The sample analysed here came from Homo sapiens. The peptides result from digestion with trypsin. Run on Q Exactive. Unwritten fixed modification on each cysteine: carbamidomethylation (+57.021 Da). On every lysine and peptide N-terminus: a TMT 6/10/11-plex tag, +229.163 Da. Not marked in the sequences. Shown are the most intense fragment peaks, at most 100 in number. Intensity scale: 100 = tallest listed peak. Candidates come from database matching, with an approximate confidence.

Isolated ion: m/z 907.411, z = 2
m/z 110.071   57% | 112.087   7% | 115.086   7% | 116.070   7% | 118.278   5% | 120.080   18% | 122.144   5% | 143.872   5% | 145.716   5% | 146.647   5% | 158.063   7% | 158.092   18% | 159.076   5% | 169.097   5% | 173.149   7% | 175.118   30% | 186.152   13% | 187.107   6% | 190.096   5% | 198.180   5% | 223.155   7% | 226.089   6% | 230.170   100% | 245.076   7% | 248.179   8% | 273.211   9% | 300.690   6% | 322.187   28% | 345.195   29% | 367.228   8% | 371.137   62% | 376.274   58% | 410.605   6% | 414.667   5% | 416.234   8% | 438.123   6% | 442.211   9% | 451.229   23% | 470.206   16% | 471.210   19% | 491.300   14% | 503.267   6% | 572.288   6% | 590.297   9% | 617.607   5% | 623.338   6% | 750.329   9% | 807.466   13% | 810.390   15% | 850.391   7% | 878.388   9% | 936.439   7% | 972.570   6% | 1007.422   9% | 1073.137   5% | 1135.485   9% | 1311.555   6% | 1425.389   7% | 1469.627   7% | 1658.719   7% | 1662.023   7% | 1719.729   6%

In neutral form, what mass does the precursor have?
It is 1812.807 Da, since (m/z − 1.00728) × 2 gives that value.

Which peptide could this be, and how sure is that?
1. DASSCQEQLDEFR - 0.99

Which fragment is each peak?
112.087 immonium R-17, 120.080 immonium F, 158.092 y1-17, 175.118 y1, 230.170 cleaved tag, 322.187 y2, 345.195 b1, 416.234 b2, 451.229 y3, 503.267 b3, 572.288 b4-18, 590.297 b4, 750.329 b5, 850.391 a6, 878.388 b6, 936.439 y7, 1007.422 b7, 1135.485 b8, 1311.555 y10, 1469.627 y12

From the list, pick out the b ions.
b1, b2, b3, b4, b5, b6, b7 and b8.

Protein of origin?
Microtubule-actin cross-linking factor 1, isoforms 1/2/3/4/5 (MACF1, Q9UPN3), residues 4321 to 4333.